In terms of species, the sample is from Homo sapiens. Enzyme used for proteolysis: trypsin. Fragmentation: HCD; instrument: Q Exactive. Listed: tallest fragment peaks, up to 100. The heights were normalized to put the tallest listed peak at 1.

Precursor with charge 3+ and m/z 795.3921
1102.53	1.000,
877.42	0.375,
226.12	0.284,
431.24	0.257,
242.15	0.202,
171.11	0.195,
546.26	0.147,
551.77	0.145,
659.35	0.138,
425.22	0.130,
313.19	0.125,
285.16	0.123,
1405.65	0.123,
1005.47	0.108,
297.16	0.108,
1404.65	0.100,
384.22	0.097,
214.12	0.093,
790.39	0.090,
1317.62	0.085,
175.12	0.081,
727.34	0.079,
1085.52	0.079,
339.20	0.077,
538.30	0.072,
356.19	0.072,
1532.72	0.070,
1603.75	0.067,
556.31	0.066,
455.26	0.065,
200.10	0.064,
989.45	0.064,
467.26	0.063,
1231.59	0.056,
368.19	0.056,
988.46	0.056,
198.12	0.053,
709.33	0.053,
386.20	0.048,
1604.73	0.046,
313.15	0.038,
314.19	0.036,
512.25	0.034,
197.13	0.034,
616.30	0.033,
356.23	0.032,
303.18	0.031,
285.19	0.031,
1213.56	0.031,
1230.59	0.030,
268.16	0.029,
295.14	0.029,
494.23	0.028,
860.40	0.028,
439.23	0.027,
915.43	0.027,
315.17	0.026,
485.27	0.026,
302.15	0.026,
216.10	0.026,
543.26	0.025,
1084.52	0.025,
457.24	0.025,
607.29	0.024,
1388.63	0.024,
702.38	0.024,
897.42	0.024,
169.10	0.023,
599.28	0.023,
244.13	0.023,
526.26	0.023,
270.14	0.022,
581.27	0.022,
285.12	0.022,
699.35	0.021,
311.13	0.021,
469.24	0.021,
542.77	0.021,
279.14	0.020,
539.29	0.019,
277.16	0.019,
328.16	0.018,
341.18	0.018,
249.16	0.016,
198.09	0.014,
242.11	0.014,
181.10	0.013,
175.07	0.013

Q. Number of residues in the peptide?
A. 23 residues in total.

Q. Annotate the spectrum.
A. 175.12 y1, 303.18 y2, 431.24 y3, 546.26 y4, 659.35 y5, 790.39 y6, 877.42 y7, 1005.47 y8, 1102.53 y9, 551.77 y9 2+, 1230.59 y10, 1317.62 y11, 1404.65 y12, 1532.72 y13, 1603.75 y14, 171.11 b2, 242.15 b3, 313.19 b4, 384.22 b5, 455.26 b6, 556.31 b7, 860.40 y7-NH3, 988.46 y8-NH3, 494.23 y8-H2O 2+, 1084.52 y9-H2O, 542.77 y9-H2O 2+, 543.26 y9-NH3 2+, 1213.56 y10-NH3, 538.30 b7-H2O, 356.23 a5, 175.07 internal SS, 198.09 internal QS-H2O, 198.12 internal PQ-CO, 200.10 internal QA, 214.12 internal AAA, 216.10 internal QS, 226.12 internal PQ, 244.13 internal AAT, 270.14 internal ATP, 285.16 internal AAAA, 295.14 internal SQP-H2O, 297.16 internal PQA, 313.15 internal SQP, 315.17 internal AAAT, 328.16 internal QAQ, 341.18 internal AATP, 425.22 internal PQAQ, 512.25 internal PQAQS, 599.28 internal PQAQSS, 1405.65 y12 13C

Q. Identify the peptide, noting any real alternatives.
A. AVAAAATPQAQSSQPQSMLDQQR
Assignment confidence: 99%

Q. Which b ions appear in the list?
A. b2, b3, b4, b5, b6 and b7.

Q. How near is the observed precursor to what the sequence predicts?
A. Computed m/z 795.3923, giving -0.2 ppm error.